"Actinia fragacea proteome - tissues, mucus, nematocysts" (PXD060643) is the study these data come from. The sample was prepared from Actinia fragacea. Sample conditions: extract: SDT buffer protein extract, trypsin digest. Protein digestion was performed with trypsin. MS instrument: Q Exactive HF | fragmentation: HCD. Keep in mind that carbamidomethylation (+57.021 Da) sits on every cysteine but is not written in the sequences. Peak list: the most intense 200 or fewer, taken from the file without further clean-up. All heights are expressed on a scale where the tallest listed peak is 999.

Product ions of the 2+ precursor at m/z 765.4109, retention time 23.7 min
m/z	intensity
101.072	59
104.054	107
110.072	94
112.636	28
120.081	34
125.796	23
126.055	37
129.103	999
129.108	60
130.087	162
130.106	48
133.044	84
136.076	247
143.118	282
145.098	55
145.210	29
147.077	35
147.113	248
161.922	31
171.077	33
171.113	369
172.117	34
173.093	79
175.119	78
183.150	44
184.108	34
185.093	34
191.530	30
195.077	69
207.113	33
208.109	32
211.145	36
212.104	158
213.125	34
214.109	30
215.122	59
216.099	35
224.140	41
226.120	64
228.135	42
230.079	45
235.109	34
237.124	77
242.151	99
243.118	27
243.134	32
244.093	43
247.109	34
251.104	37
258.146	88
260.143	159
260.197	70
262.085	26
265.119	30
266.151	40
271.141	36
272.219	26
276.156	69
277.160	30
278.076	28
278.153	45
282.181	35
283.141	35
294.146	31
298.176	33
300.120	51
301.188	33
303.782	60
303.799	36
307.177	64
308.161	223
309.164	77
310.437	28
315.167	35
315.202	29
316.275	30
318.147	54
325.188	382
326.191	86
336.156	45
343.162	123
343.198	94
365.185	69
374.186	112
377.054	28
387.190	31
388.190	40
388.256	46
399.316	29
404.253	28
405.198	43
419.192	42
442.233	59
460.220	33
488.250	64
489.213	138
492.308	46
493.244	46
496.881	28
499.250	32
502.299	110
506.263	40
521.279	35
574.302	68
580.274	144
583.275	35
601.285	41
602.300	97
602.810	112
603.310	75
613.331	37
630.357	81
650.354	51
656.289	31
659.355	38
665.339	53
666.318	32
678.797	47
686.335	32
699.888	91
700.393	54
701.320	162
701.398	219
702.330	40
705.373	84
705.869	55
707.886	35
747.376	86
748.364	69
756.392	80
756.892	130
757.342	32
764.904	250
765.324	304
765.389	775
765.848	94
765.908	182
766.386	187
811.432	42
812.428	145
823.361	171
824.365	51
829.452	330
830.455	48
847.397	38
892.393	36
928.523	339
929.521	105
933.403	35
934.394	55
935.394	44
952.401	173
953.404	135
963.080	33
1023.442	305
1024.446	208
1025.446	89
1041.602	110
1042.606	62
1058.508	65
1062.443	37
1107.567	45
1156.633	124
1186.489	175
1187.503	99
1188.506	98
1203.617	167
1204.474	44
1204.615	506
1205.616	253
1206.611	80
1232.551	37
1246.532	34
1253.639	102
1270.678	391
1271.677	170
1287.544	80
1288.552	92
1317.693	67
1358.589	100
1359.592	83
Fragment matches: 101.072: imm Q, 104.054: imm M, 129.103: y1-H2O, 130.087: y1-NH3, 130.106: y1-H2O 13C, 147.113: y1, 243.118: b2-NH3, 260.143: b2, 260.197: y2, 343.162: int(NDL), 374.186: b3, 388.256: y3, 442.233: int(NDLV), 489.213: b4, 502.299: y4, 574.302: a5, 602.300: b5, 613.331: y5-NH3, 630.357: y5, 699.888: y12++, 700.393: y12++ 13C, 701.398: y6, 756.892: prec-NH3++, 812.428: y7-NH3, 829.452: y7, 830.455: y7 13C, 928.523: y8, 929.521: y8 13C, 1041.602: y9, 1042.606: y9 13C, 1156.633: y10, 1253.639: y11-NH3, 1270.678: y11, 1271.677: y11 13C
Possible identities:
  MKNDLVQAQNQLK | 99%
Modified residues: none | Theoretical neutral mass: 1528.8032 Da | Precursor mass error: +2.7 ppm | Share of listed intensity explained: 30% | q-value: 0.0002 | Protein: Major antigen-like (LOC116302483, A0A6P8IMP2) | Residues: 1121-1133 | Precursor neutral mass: 1528.807 Da | Order not fixed by the main ion series: none